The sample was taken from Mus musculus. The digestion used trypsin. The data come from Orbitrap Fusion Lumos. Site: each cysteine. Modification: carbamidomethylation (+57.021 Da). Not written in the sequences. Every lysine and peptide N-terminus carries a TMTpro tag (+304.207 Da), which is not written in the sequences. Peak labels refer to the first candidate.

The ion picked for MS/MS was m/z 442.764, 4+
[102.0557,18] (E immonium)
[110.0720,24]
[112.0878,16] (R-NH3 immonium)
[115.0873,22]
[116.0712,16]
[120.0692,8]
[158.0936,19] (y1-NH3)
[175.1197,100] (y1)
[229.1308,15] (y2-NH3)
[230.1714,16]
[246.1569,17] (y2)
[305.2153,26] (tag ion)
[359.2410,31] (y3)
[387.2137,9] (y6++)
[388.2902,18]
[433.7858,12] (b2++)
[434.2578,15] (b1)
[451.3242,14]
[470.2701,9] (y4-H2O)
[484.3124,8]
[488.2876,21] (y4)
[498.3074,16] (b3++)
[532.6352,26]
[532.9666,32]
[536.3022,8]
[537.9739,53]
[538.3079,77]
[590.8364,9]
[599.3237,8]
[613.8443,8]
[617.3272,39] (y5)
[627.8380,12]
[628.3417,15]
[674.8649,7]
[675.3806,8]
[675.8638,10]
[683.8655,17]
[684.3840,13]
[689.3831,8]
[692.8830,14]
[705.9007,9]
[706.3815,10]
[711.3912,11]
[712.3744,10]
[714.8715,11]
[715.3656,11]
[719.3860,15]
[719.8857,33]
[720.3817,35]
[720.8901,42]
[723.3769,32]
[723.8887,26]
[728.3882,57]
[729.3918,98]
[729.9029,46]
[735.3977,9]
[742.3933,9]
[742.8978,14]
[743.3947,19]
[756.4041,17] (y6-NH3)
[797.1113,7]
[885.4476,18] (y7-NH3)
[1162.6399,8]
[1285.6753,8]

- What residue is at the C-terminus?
  Arginine, written R.

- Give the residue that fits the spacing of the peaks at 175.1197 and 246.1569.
  Peak-to-peak difference 71.0372; matches alanine (A), residue mass 71.0371.

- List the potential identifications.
  EKEREEIAR (prob. 99%)

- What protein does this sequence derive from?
  Nuclear receptor coactivator 5 (Ncoa5, Q91W39), residues 303 to 311.